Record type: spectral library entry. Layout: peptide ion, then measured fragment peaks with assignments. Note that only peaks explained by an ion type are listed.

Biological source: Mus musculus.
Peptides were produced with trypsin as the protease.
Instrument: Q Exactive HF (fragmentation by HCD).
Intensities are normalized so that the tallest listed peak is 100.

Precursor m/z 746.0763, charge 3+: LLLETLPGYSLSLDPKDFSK
(120.081 25) <F immonium>
(129.102 62) <y1-H2O>
(136.075 27) <Y immonium>
(147.112 15) <y1>
(199.180 100) <a2>
(227.175 94) <b2>
(318.146 12) <PGY internal>
(326.170 30) <LDP internal>
(340.257 14) <b3>
(344.181 36) <LET internal>
(381.214 13) <y3>
(721.387 74) <y6>
(777.392 90) <y14²⁺>
(833.933 11) <y15²⁺>
(836.409 12) <y7>
(949.491 11) <y8>
(1036.526 24) <y9>
(1149.611 10) <y10>
(1236.646 17) <y11>
(1553.781 18) <y14>
ID confidence: 99%